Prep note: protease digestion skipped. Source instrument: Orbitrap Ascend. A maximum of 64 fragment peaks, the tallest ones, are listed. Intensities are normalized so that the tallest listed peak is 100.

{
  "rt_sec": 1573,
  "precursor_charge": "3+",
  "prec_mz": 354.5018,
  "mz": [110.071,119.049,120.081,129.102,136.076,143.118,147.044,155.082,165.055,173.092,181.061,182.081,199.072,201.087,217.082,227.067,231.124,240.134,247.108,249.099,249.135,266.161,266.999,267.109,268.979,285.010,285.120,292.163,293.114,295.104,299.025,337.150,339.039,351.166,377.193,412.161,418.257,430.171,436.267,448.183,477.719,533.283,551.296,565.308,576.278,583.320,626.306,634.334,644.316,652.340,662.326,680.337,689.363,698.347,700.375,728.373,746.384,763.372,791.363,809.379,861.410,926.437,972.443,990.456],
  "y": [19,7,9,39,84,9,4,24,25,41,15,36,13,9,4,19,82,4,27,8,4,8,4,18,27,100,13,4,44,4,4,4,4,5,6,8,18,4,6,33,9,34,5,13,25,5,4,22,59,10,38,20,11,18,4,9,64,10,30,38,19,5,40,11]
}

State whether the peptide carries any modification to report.
Nope.

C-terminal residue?
Tyrosine [Y].

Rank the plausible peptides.
AEDGLKHEY [0.99]

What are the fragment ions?
182.08 = y1 | 448.18 = y3 | 576.28 = y4 | 689.36 = y5 | 746.38 = y6 | 861.41 = y7 | 990.46 = y8 | 201.09 = b2 | 293.11 = y2-H2O | 430.17 = y3-H2O | 728.37 = y6-H2O | 972.44 = y8-H2O | 173.09 = a2 | 436.27 = internal GLKH | 110.07 = immonium H | 136.08 = immonium Y